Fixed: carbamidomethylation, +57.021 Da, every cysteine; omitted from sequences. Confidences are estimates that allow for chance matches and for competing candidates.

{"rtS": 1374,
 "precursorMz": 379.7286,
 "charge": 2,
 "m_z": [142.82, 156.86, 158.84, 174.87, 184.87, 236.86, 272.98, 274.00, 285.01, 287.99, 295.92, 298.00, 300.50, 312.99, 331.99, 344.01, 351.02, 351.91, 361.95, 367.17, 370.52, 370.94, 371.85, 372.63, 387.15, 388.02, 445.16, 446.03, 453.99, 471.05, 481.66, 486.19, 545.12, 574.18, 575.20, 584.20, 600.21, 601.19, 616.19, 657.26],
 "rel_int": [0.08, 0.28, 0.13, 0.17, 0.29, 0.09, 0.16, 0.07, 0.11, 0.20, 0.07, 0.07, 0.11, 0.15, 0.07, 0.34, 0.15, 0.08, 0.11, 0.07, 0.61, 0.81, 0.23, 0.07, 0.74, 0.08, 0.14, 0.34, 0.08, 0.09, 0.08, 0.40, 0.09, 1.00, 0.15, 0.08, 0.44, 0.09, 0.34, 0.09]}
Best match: TGNVVIR (0.99)
PTMs: none; Precursor mass error: -2.6 ppm; Explained intensity: 45%; Bond coverage: 6 of 6; Observed mass: 757.443 Da
Fragment assignments:
  156.86 y1-18
  158.84 b2
  174.87 y1
  272.98 b3
  287.99 y2
  300.50 y5^2
  370.94 parent-18^2
  387.15 y3
  388.02 y3 iso1
  453.99 b5-17
  471.05 b5
  486.19 y4
  584.20 b6
  600.21 y5
  601.19 y5 iso1
  657.26 y6

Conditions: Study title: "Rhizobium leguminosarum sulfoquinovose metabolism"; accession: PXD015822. The specimen is from Rhizobium cf. leguminosarum. Experimental condition: material: whole cell lysate; treatment: sulfoquinovose. Digest: trypsin. Fragmentation was carried out by CID, with LTQ Orbitrap Elite as the instrument. Fragment m/z values are accurate only to about 0.5.